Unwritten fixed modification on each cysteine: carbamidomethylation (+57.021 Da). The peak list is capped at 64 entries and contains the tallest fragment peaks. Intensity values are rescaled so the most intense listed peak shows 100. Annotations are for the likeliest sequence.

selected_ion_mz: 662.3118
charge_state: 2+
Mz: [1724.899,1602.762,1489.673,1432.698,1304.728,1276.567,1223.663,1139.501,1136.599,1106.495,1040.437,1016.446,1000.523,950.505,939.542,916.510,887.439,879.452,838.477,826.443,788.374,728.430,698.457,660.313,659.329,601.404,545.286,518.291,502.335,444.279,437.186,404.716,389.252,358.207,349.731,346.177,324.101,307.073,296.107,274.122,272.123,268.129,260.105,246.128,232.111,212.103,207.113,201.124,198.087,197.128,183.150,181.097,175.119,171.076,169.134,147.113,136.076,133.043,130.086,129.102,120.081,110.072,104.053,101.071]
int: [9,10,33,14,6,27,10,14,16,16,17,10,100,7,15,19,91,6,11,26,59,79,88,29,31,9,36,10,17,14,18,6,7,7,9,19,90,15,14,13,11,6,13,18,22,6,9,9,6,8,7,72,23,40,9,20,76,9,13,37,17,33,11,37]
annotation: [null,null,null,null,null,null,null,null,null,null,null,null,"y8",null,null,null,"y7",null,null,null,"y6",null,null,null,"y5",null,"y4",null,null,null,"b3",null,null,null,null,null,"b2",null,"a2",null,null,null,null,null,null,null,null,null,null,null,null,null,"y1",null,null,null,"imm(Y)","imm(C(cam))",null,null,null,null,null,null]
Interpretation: YCIVENPCLR (confidence 0.99)
Modifications: only the fixed ones
Molecular formula: C56H90N16O17S2
Monoisotopic mass: 1322.6111 Da
Mass error: -1.6 ppm
Share of listed intensity explained: 35%
Bonds covered: 6 of 9
Source protein: Major vault protein (NEMVEDRAFT_v1g190506, A7SJL4)
Termini: one end was not made by the enzyme
Order not fixed by the main ion series: Y1-C2, P7-L9

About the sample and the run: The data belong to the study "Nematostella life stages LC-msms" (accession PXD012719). Derived from Nematostella vectensis. Proteins were cut into peptides with trypsin. The experiment used Q Exactive as its mass spectrometer. The software merged each recognised isotope cluster into one peak at charge 1.